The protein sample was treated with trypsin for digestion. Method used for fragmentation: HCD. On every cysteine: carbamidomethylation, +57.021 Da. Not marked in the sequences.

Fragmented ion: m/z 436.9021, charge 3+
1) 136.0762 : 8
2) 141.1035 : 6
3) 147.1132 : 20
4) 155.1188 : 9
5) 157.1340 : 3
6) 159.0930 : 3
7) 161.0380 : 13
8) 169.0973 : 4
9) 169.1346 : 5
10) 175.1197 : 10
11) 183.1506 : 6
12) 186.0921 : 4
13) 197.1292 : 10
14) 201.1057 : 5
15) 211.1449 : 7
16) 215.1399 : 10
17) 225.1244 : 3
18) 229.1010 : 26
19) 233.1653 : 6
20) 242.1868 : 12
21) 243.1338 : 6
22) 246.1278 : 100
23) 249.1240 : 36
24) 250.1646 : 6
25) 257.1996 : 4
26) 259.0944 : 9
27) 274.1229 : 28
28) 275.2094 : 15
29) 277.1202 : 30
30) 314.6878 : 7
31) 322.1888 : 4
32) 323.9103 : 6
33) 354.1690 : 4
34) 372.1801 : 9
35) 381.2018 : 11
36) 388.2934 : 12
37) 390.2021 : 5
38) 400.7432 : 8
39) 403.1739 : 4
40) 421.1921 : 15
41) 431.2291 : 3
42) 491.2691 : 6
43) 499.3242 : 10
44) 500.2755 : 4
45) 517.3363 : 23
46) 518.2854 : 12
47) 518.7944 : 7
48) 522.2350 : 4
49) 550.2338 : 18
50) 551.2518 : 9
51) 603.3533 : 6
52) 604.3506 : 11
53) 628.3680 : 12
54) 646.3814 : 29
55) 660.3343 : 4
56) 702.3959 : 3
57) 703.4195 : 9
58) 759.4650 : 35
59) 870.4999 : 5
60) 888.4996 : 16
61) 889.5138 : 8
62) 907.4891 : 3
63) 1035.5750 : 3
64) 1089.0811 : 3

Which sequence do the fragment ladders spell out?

A precursor at m/z 436.9021 with charge 3+ means a neutral mass of 1307.684 Da.

The y-ion series, read from the C-terminus, with a start of 19.018 (water plus a proton):
y1 147.1132: +128.0954 = K
y2 275.2094: +128.0962 = K
y3 388.2934: +113.0840 = L/I
y4 517.3363: +129.0429 = E
y5 646.3814: +129.0451 = E
y6 759.4650: +113.0836 = L/I
y7 888.4996: +129.0346 = E
y8 1035.5750: +147.0754 = F
Gap between the last y ion and the whole peptide (MH+): 273.12 = possibly C(+57.02) + L/I, or S + W

b ladder from the N-terminus, baseline proton = 1.007:
b2 274.1229: +273.1156 = possibly C(+57.02) + L/I, or S + W
b3 421.1921: +147.0692 = F
b4 550.2338: +129.0417 = E

Partial sequence: {273.1156}FELEELKK. Read L as L or I.

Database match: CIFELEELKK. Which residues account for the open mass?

273.1156 = C(cam)I (calculated 273.115)
Peptide mass: 1307.680 Da (calculated).

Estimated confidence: 99%
Identified fragments:
y1	147.1132
internal EL-CO	215.1399
internal EL-H2O	225.1244
internal LK	242.1868
internal EL	243.1338
a2	246.1278
internal FE-CO	249.1240
y4-H2O²⁺	250.1646
y2-H2O	257.1996
internal EE	259.0944
b2	274.1229
y2	275.2094
internal FE	277.1202
y5-H2O²⁺	314.6878
internal ELE-H2O	354.1690
internal ELE	372.1801
y3	388.2934
internal IFE	390.2021
b3	421.1921
prec-NH3³⁺	431.2291
y4-H2O	499.3242
internal EELK	500.2755
y4	517.3363
b4	550.2338
y5-H2O	628.3680
y5	646.3814
y6	759.4650
y7-H2O	870.4999
y7	888.4996
y8	1035.5750